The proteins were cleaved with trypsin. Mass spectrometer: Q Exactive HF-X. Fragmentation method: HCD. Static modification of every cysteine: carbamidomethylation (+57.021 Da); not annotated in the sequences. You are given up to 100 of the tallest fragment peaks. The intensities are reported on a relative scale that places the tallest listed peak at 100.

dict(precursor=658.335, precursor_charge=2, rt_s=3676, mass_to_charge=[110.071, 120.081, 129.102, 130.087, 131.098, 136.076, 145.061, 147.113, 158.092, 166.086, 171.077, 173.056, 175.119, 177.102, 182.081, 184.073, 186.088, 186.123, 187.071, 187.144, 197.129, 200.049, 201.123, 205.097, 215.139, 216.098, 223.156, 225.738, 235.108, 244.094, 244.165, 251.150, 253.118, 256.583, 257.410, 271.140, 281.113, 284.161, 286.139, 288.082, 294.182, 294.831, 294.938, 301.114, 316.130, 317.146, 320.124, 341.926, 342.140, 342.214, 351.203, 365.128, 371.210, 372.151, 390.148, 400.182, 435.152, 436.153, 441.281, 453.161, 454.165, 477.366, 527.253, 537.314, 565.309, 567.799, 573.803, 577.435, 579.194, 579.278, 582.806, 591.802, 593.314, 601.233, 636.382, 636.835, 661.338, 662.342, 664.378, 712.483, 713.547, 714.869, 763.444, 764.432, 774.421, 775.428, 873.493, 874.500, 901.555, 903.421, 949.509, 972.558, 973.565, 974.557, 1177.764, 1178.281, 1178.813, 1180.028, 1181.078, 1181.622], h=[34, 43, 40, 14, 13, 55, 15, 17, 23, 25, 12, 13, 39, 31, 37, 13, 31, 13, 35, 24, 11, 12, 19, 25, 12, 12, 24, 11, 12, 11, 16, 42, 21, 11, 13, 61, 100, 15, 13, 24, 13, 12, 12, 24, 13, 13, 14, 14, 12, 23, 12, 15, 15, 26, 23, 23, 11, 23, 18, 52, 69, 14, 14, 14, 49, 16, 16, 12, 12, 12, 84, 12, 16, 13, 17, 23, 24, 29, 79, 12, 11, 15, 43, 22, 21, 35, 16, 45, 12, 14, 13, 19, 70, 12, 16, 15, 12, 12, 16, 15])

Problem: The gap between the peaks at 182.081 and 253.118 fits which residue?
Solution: It works out to 71.037, which fits alanine (A) (residue mass 71.037).

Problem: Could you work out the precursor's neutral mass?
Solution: The expression (m/z − 1.00728) × 2 evaluates to 1314.655 Da.

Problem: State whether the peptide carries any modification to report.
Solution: None.

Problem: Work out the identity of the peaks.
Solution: b6 = 664.378, immonium Y = 136.076, b5 = 565.309, b7 = 763.444, b2 = 251.150, y1 = 182.081, immonium H = 110.071, a2 = 223.156, y2 = 253.118, a6 = 636.382, b11²⁺ = 567.799, a5 = 537.314, b9 = 949.509, y2-H2O = 235.108

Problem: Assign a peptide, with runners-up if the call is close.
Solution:
1. HLSNIVVGENAY | 99%

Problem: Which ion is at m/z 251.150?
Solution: Ion b2 is the peak at m/z 251.150: the first 2 residues (HL), charge 1+.